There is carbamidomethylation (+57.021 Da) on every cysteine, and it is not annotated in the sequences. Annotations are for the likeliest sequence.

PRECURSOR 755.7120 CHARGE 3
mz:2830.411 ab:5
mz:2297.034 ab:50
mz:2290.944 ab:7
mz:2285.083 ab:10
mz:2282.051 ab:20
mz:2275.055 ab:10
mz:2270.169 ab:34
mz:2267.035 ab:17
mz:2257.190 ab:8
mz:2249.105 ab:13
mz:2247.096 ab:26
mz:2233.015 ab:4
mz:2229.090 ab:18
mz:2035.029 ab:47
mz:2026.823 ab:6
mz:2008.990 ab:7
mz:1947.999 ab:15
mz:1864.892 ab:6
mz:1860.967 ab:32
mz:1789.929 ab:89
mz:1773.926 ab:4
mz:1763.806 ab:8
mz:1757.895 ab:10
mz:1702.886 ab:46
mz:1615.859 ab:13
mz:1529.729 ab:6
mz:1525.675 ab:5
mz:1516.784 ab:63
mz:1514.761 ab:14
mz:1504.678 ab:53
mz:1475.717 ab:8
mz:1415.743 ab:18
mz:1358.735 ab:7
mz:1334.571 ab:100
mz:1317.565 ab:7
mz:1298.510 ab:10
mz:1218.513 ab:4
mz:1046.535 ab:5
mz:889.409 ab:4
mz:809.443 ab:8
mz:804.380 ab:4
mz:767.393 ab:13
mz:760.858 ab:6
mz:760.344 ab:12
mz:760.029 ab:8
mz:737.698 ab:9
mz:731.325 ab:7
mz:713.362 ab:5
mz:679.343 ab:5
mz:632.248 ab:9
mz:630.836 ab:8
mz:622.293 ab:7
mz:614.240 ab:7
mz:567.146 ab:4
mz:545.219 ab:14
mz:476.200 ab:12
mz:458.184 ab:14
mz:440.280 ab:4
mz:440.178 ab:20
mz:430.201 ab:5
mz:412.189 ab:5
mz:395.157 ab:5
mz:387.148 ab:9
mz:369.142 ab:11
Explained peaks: 1046.54: y9, 1358.74: y12, 1415.74: y13, 1516.78: y14, 1615.86: y15, 1702.89: y16, 1789.93: y17, 1860.97: y18, 1948.00: y19, 2035.03: y20, 476.20: b5, 387.15: b4-H2O, 458.18: b5-H2O, 545.22: b6-H2O, 632.25: b7-H2O, 731.33: b8-H2O
Ranked matches:
1) ETSSASSVTGVVNGESLEDIRK, 90%
Formula: C92H157N27O39
Monoisotopic mass: 2264.1132 Da
Precursor mass error: +0.4 ppm
Intensity explained: 39%
Bond coverage: 10 of 21
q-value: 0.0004
From protein: Protein HIRA (Hira, Q61666)
Protein's organism: Mus musculus
Residues whose order the peaks leave open: E1-T2, V11-N13, G14-K22

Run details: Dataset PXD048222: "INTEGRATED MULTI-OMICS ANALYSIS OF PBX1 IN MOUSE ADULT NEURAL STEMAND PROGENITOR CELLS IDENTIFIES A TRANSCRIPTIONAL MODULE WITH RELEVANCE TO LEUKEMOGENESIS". Sample origin: Mus musculus. Protease: trypsin. Instrument | timsTOF Pro 2. Fragment m/z values are singly charged equivalents where a charge could be assigned, and as recorded otherwise.